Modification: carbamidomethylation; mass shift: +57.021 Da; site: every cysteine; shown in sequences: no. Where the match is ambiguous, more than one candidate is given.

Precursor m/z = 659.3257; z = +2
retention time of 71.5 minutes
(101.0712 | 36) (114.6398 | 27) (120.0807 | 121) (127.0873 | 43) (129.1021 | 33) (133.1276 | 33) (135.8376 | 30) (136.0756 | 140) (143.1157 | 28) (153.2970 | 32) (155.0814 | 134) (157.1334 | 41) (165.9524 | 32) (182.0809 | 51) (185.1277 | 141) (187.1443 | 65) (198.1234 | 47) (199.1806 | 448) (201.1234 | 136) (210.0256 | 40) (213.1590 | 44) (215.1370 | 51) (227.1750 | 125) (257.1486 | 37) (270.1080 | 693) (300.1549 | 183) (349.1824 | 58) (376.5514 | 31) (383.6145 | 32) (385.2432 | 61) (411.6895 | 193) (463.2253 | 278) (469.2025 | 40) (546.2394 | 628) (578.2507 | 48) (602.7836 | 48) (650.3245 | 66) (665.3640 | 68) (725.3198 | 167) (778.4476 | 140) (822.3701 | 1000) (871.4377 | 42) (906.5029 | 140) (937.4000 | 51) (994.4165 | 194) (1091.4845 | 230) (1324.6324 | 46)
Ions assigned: y(3)+ +SSR (349.1824), y(4)+ +N (463.2253), y(5)+ +D (578.2507), y(6)+ +F (725.3198), y(7)+ +P (822.3701), y(7)++ (411.6895), y(8)+ +D (937.4000), y(8)++ (469.2025), y(9)+ +G (994.4165), y(10)++ +P (546.2394), y(11)++ +L (602.7836), b(2)+ +IL (227.1750), a(2)+ (199.1806), precursor-H2O++ (650.3245), int PG-CO (127.0873), int PG (155.0814), int PGD (270.1080), immonium F (120.0807)
Match: ILPGDPFDNSSR
Certainty: secure
Close rivals: none
Modifications: none; Error: +0.6 ppm; Matched intensity: 68%; Bond coverage: 9 of 11; Source protein: Elongation factor 2 (EEF2, P13639); Residues: 819-830; Stretches of unproven order: S10-R12

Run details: Taxon: Homo sapiens. Sample conditions: material: cultured cells; fraction: HILIC fraction 8. MS2 fragmentation method: HCD.